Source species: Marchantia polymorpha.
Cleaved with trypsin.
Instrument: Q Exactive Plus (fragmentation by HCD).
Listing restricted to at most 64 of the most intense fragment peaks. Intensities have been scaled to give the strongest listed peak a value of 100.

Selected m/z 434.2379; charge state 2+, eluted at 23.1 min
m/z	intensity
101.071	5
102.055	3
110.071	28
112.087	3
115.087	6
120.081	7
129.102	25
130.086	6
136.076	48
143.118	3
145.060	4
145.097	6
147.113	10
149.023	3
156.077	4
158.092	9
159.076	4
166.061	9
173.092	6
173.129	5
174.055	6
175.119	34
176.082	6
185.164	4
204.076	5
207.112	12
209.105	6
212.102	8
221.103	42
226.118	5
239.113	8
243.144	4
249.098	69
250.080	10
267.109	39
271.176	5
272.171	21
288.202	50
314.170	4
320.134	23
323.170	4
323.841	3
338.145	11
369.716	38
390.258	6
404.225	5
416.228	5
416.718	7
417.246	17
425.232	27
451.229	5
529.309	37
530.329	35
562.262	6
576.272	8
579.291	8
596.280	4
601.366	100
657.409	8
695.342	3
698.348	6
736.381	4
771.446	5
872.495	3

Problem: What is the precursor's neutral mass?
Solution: That works out to 866.461 Da: (m/z − 1.00728) × 2.

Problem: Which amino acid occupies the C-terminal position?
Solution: Arginine [R].

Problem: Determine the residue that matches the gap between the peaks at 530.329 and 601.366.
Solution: The peaks are 71.037 apart, matching alanine (A) with residue mass 71.037.

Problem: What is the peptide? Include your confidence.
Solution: EHALEIR
Estimated probability: 99%

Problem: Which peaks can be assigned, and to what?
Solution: 175.119 y1 | 288.202 y2 | 417.246 y3 | 530.329 y4 | 601.366 y5 | 369.716 y6(2+) | 267.109 b2 | 338.145 b3 | 451.229 b4 | 226.118 b4(2+) | 158.092 y1-NH3 | 271.176 y2-NH3 | 249.098 b2-H2O | 320.134 b3-H2O | 562.262 b5-H2O | 102.055 a1 | 239.113 a2 | 425.232 precursor-H2O(2+) | 209.105 int HA | 314.170 int ALE | 110.071 Imm-H | 112.087 Imm-R-NH3

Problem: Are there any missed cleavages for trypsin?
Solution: None.

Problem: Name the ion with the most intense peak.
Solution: The signal at m/z 601.366 corresponds to y5, namely the last 5 residues (ALEIR), charge 1+.

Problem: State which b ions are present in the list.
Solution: b2, b3 and b4.

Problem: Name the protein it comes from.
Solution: Nitroreductase domain-containing protein (AXG93_406s1050, A0A176VB70), residues 198 to 204.